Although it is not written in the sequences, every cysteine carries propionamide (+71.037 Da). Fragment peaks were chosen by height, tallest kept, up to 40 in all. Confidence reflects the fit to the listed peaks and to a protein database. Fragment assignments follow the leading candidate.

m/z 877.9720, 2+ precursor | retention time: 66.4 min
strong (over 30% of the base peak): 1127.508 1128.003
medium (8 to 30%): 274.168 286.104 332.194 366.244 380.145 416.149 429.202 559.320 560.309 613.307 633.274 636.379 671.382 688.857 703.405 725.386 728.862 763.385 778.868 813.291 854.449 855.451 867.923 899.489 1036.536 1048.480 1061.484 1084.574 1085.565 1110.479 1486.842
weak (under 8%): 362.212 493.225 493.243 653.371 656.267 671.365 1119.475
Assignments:
y3 332.19
y6 671.37
y8 899.49
y9 1036.54
b3 380.15
b4 493.23
b9 1084.57
y6-18 653.37
y13-18 1486.84
Sequence: SYEILLHEVPIEGQK - 90%
Modifications: none
Cleavages seen: 6 of 14
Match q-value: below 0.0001
Protein: Krev interaction trapped protein 1 (KRIT1, O00522)
Organism: Homo sapiens
Measured neutral mass: 1753.929 Da
Order taken from the database: S1-E3, E8-V9, P10-E12, G13-K15

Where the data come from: Sample: Homo sapiens. Recorded for this sample: material: cerebral cortex; clinical group: Alzheimer disease; extract: sarkosyl-insoluble fraction. The digesting enzyme was trypsin. MS used: timsTOF Pro.